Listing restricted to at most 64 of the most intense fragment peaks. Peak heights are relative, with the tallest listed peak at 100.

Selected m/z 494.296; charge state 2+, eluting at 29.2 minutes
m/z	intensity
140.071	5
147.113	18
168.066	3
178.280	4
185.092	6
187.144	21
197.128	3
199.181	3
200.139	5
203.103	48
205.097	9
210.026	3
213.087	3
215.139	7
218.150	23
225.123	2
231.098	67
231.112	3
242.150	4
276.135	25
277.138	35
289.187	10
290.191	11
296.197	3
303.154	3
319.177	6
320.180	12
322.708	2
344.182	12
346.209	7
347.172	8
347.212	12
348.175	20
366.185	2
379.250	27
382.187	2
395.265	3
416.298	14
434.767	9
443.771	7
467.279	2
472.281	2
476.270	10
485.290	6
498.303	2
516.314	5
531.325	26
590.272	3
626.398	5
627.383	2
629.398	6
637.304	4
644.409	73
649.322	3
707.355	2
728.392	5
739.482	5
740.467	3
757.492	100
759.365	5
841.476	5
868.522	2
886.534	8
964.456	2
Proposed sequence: TEILDRLK (0.99)
Formula: C43H78N12O14 | Bonds covered: 7 of 7 | Source protein: Protein fantom (RPGRIP1L, Q68CZ1) | Protein's organism: Homo sapiens | Measured neutral mass: 986.577 Da | Residues whose order the peaks leave open: none
Fragment matches:
757.492	y6
644.409	y5
231.098	b2
203.103	a2
379.250	y6++
531.325	y4
147.113	y1
416.298	y3
344.182	b3
434.767	y7-H2O++
886.534	y7
443.771	y7++
485.290	precursor-H2O++
626.398	y5-H2O
728.392	b6
841.476	b7
739.482	y6-H2O
740.467	y6-NH3
213.087	b2-H2O
627.383	y5-NH3
498.303	int(ILDR)
868.522	y7-H2O
322.708	y5++

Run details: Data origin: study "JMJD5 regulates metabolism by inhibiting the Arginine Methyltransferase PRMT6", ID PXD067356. The study covers Homo sapiens and Mus musculus. Recorded for this sample: genotype: JMJD5 catalytically dead mutant. Proteolysis: trypsin. Mass spectrometer Orbitrap Fusion Lumos, fragmentation HCD.